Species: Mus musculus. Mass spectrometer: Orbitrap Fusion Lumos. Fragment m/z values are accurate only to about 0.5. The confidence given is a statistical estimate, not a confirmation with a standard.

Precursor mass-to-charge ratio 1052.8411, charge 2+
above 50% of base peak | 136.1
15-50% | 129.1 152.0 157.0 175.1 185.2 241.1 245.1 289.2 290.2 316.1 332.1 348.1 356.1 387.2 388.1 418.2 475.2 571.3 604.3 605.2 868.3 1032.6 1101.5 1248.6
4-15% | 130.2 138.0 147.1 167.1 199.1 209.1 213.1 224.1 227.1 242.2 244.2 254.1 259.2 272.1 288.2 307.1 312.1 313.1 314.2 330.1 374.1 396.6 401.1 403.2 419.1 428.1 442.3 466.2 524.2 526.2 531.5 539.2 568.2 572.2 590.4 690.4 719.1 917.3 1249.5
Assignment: IACDEEFS[Phospho]DS[Phospho]EDEGEGGR
Probability correct: 99%
Modified residues: phosphorylation on S8 and phosphorylation on S10; Theoretical neutral mass: 2103.6654 Da; Share of listed intensity explained: 24%; Backbone bonds with an ion: 8 of 17; Protein match: Histone deacetylase 2 (Hdac2, P70288); Position in protein: 415-432; Organism: Mus musculus; Neutral mass: 2103.668 Da; Order not fixed by the main ion series: I1-A2, E5-D12
Assigned peaks:
ion	m/z
y1	175.1
y3	289.2
y4	418.2
y5	475.2
y6	604.3
b2	185.2
b3	288.2
b4	403.2
y3-NH3	272.1
y9-H3PO4	917.3
b2-H2O	167.1
y1-H2O or a2	157.0